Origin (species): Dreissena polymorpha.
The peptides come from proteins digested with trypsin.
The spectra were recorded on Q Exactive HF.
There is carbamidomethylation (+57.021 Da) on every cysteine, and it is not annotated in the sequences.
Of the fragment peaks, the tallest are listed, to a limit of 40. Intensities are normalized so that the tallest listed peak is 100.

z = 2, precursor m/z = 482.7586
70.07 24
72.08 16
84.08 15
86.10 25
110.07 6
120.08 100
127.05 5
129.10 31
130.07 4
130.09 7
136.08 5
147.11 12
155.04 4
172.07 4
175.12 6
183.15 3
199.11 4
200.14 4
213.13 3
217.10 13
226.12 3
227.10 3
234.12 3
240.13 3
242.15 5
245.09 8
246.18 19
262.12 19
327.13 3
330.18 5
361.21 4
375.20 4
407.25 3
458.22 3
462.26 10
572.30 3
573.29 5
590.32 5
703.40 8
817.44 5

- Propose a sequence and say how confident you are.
    FNLQTDVK (firm)

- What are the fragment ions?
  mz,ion
120.08,F immonium
129.10,y1-H2O
86.10,L/I immonium
262.12,b2
246.18,y2
72.08,V immonium
84.08,K-NH3 immonium
147.11,y1
462.26,y4
703.40,y6
245.09,b2-NH3
130.09,y1-NH3
242.15,LQ internal
590.32,y5
573.29,y5-NH3
817.44,y7
375.20,b3
361.21,y3
234.12,a2
458.22,LQTD internal
572.30,y5-H2O

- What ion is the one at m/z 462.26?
  The ion at m/z 462.26 is y4, corresponding to the last 4 residues (TDVK), charge 1+.

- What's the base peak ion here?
  The peak at m/z 120.08 belongs to F immonium, i.e. the immonium ion of phenylalanine.

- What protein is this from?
  NTR domain-containing protein (DPMN_128611, A0A9D4JWL6), residues 945 to 952.

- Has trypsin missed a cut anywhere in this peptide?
  Missed cleavages: none.